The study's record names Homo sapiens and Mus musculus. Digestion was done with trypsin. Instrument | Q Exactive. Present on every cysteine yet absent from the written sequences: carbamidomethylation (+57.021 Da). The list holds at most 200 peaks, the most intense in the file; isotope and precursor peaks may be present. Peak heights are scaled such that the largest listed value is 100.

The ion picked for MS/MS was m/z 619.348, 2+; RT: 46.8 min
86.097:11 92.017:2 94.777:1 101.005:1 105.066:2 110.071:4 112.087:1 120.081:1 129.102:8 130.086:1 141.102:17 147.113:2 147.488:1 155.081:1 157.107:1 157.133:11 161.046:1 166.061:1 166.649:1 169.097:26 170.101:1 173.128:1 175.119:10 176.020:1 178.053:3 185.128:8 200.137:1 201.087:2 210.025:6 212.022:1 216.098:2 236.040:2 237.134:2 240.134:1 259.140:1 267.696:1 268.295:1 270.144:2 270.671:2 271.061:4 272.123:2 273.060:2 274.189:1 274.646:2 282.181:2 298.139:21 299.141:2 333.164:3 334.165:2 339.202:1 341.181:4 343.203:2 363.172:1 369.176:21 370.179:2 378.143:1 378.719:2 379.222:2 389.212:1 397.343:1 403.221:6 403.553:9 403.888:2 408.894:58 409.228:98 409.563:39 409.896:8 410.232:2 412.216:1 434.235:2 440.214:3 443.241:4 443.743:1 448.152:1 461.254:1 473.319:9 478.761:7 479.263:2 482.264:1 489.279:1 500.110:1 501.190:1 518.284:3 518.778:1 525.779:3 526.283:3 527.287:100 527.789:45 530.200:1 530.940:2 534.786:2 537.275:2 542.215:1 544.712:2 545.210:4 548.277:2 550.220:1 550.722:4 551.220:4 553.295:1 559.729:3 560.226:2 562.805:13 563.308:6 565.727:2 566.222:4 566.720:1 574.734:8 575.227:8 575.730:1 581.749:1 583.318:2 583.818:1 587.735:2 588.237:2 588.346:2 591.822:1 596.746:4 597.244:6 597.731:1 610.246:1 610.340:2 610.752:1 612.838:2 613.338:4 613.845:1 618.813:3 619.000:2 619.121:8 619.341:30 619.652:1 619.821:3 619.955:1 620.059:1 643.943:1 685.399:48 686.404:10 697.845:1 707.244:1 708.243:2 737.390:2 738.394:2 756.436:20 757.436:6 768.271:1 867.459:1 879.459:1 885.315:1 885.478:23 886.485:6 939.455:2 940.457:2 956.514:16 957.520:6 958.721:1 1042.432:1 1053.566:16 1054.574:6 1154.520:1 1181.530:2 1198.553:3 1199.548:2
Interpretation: IAPAEAPDAKVR
Reliability: 99%
PTMs: none | Formula: C54H92N16O17 | Calculated mass: 1236.6826 Da | Order not shown by the fragments: A9-K10
Assignments: 175.119 -> y_1, 274.189 -> y_2, 473.319 -> y_4, 588.346 -> y_5, 685.399 -> y_6, 343.203 -> y_6^2, 756.436 -> y_7, 378.719 -> y_7^2, 885.478 -> y_8, 443.241 -> y_8^2, 956.514 -> y_9, 478.761 -> y_9^2, 1053.566 -> y_10, 527.287 -> y_10^2, 562.805 -> y_11^2, 185.128 -> b_2, 282.181 -> b_3, 482.264 -> b_5, 553.295 -> b_6, 157.107 -> y_1-18, 867.459 -> y_8-18, 434.235 -> y_8-18^2, 518.284 -> y_10-18^2, 518.778 -> y_10-17^2, 157.133 -> a_2, 610.340 -> precursor-18^2, 141.102 -> int. AP-28, 169.097 -> int. AP, 200.137 -> int. AK, 201.087 -> int. AE, 240.134 -> int. APA, 272.123 -> int. AEA, 298.139 -> int. PAE, 369.176 -> int. APAE, 412.216 -> int. PDAK, 86.097 -> immonium L/I, 112.087 -> immonium R-17, 170.101 -> int. AP 13C, 299.141 -> int. PAE 13C, 370.179 -> int. APAE 13C, 379.222 -> y_7^2 13C, 443.743 -> y_8^2 13C, 479.263 -> y_9^2 13C, 527.789 -> y_10^2 13C, 563.308 -> y_11^2 13C, 686.404 -> y_6 13C, 757.436 -> y_7 13C, 886.485 -> y_8 13C, 957.520 -> y_9 13C, 1054.574 -> y_10 13C